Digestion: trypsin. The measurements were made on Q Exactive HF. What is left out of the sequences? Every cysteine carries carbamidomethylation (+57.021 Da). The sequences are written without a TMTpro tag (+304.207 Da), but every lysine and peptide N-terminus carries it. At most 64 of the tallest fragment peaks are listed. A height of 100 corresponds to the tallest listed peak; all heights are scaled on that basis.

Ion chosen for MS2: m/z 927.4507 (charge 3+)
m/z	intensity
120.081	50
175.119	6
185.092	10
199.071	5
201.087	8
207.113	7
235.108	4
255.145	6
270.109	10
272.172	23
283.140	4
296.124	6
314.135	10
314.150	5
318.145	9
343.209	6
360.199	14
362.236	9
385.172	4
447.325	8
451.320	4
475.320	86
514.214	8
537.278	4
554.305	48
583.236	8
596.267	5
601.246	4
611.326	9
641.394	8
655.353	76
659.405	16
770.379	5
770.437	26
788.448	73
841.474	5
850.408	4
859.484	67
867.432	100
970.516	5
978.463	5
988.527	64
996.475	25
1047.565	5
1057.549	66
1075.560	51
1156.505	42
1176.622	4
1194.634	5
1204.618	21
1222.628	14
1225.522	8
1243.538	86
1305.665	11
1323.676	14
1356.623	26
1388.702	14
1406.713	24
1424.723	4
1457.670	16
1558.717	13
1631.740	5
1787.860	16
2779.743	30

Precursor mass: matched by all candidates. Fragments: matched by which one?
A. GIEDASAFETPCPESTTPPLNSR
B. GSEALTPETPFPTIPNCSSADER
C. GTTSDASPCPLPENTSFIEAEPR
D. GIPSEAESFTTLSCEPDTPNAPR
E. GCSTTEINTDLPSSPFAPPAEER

Answer: D

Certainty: 99%
Peak identities:
175.119 y(1) +R
272.172 y(2) +P
343.209 y(3) +A
554.305 y(5) +PN
655.353 y(6) +T
770.379 y(7) +D
867.432 y(8) +P
996.475 y(9) +E
1156.505 y(10) +C
1243.538 y(11) +S
1356.623 y(12) +L
1457.670 y(13) +T
1558.717 y(14) +T
362.236 b(1) +G
475.320 b(2) +I
659.405 b(4) +PS
788.448 b(5) +E
859.484 b(6) +A
988.527 b(7) +E
1075.560 b(8) +S
1222.628 b(9) +F
1323.676 b(10) +T
1424.723 b(11) +T
255.145 y(2)-NH3
537.278 y(5)-NH3
850.408 y(8)-NH3
978.463 y(9)-H2O
1225.522 y(11)-H2O
641.394 b(4)-H2O
770.437 b(5)-H2O
841.474 b(6)-H2O
970.516 b(7)-H2O
1057.549 b(8)-H2O
1204.618 b(9)-H2O
1305.665 b(10)-H2O
1406.713 b(11)-H2O
447.325 a(2)
1047.565 a(8)
1194.634 a(9)
185.092 int. PS
201.087 int. EA
207.113 int. SF-CO
235.108 int. SF
283.140 int. PNA
296.124 int. PSE-H2O
314.135 int. PSE
385.172 int. PSEA
514.214 int. PSEAE
596.267 int. PDTPNA
601.246 int. PSEAES
120.081 imm. F